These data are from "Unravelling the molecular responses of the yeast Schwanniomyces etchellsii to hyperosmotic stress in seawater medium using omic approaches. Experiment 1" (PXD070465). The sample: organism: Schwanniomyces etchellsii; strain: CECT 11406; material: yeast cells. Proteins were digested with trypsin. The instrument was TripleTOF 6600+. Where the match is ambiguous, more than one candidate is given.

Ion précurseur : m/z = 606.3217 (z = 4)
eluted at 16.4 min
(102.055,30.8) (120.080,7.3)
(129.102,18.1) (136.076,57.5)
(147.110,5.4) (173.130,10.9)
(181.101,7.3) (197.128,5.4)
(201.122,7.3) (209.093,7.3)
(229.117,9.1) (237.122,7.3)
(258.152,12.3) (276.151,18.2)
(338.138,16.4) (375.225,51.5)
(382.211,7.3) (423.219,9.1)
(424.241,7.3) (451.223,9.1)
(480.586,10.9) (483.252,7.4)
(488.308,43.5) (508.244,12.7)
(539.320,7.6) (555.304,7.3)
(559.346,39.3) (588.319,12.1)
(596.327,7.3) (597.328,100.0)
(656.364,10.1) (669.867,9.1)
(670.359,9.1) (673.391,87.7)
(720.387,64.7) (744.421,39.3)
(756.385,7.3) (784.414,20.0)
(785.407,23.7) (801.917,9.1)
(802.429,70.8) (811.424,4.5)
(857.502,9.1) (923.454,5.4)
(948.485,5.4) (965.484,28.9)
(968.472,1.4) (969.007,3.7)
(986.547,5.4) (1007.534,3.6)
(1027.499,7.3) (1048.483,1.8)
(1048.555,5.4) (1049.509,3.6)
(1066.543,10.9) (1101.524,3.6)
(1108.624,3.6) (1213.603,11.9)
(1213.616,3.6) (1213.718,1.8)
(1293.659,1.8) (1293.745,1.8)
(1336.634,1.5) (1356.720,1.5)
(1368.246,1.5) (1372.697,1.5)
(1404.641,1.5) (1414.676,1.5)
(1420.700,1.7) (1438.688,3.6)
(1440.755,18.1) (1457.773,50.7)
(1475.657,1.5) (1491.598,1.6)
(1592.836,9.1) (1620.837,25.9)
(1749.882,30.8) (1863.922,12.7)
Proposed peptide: TVKKDNALHTTFTYENAIVEK (99%)
Modified residues: none
Calculated mass: 2421.2540 Da
Backbone bonds with an ion: 12 of 20
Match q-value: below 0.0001
Residues the ladder does not order: T1-V2, K3-T10
Interpreted peaks:
y1 147.110
y2 276.151
y3 375.225
y4 488.308
y5 559.346
y6 673.391
y7 802.429
y8 965.484
y8++ 483.252
y9 1066.543
y10 1213.616
b2 201.122
b10 1108.624
b12 1356.720
b13 1457.773
b14 1620.837
b15 1749.882
b16 1863.922
y1-H2O 129.102
y6-NH3 656.364
y7-H2O 784.414
y7-NH3 785.407
y8-NH3 948.485
y9-NH3 1049.509
b5-NH3 555.304
b11-H2O++ 596.327
b12-H2O++ 669.867
b12-NH3++ 670.359
b13-NH3 1440.755
b13-H2O++ 720.387
b14-H2O++ 801.917
b16-H2O++ 923.454
a2 173.130
a14 1592.836
internal VE 229.117
imm. E 102.055
imm. F 120.080
imm. Y 136.076